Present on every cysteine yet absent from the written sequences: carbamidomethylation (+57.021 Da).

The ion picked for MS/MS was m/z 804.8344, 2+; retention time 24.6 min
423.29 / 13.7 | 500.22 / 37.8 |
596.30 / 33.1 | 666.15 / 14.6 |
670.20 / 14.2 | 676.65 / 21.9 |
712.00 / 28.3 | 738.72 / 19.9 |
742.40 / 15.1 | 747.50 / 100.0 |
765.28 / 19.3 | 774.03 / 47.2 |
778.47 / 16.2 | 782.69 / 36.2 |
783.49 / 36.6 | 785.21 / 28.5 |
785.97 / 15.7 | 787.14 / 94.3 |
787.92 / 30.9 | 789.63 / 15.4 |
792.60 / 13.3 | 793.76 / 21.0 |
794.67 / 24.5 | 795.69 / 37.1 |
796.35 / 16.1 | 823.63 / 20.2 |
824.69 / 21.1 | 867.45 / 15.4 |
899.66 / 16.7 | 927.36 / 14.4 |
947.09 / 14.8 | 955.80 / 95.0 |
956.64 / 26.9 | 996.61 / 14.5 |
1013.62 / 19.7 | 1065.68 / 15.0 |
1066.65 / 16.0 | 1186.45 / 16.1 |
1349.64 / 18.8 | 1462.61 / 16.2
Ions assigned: y3 at 423.29 | b6 at 596.30 | y12^2 at 676.65 | y13^2 at 712.00 | y14^2 at 747.50 | precursor-H2O^2 at 795.69 | b9 at 927.36 | y9-NH3 at 996.61 | y9 at 1013.62 | b12 at 1186.45 | b13 at 1349.64 | b14 at 1462.61
Peptide: DAANSDSDEATSYLK, carrying a sodium ion in place of a proton (+21.982 Da) at an undetermined site (strong)
Protein match: RNA editing associated helicase 2 (REH2, Q581T1)
Protein positions: 583-597

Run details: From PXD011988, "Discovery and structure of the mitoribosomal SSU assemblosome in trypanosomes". Organism: Trypanosoma brucei brucei TREU927. Conditions of this sample: strain: TREU927; material: affinity-purified mitoribosomal small subunit assembly intermediate. Digestion of the proteins employed trypsin. Acquired on LTQ Orbitrap Elite. Expect fragment mass errors of up to 0.5 m/z.